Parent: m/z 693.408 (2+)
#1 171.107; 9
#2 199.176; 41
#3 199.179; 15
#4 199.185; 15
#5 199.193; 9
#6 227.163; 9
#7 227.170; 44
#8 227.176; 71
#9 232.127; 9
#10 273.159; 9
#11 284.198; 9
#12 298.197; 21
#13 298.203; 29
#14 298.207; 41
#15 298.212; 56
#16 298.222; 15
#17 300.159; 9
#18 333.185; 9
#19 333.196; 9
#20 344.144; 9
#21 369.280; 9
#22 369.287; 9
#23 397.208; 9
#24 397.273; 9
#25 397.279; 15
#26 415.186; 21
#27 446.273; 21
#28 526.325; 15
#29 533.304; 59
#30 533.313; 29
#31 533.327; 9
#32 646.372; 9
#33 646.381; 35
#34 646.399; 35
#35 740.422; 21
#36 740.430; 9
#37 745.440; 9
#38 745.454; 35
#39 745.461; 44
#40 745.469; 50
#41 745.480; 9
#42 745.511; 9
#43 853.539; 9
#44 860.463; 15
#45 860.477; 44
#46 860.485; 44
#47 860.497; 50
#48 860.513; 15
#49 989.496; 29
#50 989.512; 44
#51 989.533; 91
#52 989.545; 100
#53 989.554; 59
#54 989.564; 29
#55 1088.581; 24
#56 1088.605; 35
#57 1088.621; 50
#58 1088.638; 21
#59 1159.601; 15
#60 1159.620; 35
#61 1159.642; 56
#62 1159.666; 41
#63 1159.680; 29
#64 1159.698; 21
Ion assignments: 199.18 a2; 227.18 b2; 284.20 int LAV; 298.21 b3; 300.16 int AVE; 333.19 y3; 344.14 int VED; 369.29 a4; 397.28 b4; 415.19 int AVED; 446.27 y4; 526.33 b5; 533.30 y5; 646.38 y6; 740.42 b7; 745.45 y7; 860.49 y8; 989.53 y9; 1088.61 y10; 1159.64 y11
Best candidate: LLAVEDVLSITGR
P(correct): 0.99
Modifications: none | Bonds covered: 9 of 12 | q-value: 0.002 | Species: Chlamydomonas reinhardtii | Precursor neutral mass: 1384.801 Da | Peptide ends: one end was not made by the enzyme

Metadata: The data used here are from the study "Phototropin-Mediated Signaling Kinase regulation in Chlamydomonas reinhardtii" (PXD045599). The sample is from Chlamydomonas reinhardtii. Protease: trypsin. Mass spectrometer used: TripleTOF 5600.